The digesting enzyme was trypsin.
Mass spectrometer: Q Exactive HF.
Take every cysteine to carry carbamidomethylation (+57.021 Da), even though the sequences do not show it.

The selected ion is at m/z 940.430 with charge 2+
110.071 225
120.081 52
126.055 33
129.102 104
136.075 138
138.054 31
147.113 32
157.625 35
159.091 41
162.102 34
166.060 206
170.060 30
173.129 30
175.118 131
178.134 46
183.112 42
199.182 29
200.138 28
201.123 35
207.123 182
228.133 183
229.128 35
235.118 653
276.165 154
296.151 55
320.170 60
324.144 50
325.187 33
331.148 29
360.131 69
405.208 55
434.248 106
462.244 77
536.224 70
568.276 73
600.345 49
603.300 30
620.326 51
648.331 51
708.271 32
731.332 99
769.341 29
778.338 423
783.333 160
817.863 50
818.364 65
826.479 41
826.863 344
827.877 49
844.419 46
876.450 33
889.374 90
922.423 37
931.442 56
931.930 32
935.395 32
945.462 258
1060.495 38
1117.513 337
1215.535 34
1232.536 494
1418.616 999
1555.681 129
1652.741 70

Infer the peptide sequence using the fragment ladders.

For precursor m/z 940.430 and charge 2+: neutral mass 1878.845 Da.

y series, C-terminal end first, starting from the mass of water plus a proton (19.018):
y1 175.118: +156.100 = R
y2 276.165: +101.047 = T
y3 405.208: +129.043 = E
y4 568.276: +163.068 = Y
y5 731.332: +163.056 = Y
y6 844.419: +113.087 = L/I
y7 945.462: +101.043 = T
y8 1060.495: +115.033 = D
y9 1117.513: +57.018 = G
y10 1232.536: +115.023 = D
y11 1418.616: +186.080 = W
y12 1555.681: +137.065 = H
y13 1652.741: +97.060 = P
Taking the last y ion from MH+ leaves 227.11 = tentatively L/I + N, or Q + V, order unknown

Start at 1.007 (a proton) and follow the b series from the N-terminus:
b2 228.133: +227.126 = tentatively A + R, or L/I + N, or Q + V, order unknown
b3 325.187: +97.054 = P
b4 462.244: +137.057 = H
b5 648.331: +186.087 = W
b? 935.395: +287.064 = an open gap

Reading, N- to C-terminus: <gap 227.126>PHWDGDTLYYETR (unresolved stretches are given as masses). Read L as L or I.

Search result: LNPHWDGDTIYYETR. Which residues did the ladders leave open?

LN weighs 227.127, for the gap of 227.126.
The whole peptide comes to 1878.854 Da, against 1878.845 measured.

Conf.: 0.99
Peak identities: 1418.616 y11 | 235.118 int(PH) | 1232.536 y10 | 778.338 y12²⁺ | 826.863 y13²⁺ | 1117.513 y9 | 945.462 y7 | 110.071 Imm-H | 228.133 b2 | 207.123 int(PH-CO) | 276.165 y2 | 136.075 Imm-Y | 175.118 y1 | 1555.681 y12 | 434.248 a4 | 731.332 y5 | 462.244 b4 | 568.276 y4 | 1652.741 y13 | 536.224 int(PHWD) | 818.364 y13-NH3²⁺ | 296.151 int(HW-CO) | 405.208 y3 | 620.326 a5 | 648.331 b5 | 324.144 int(HW) | 817.863 y13-H2O²⁺ | 844.419 y6 | 159.091 Imm-W | 1060.495 y8 | 325.187 b3 | 935.395 b8 | 708.271 int(PHWDGD) | 931.930 prec-NH3²⁺ | 769.341 y12-H2O²⁺ | 200.138 a2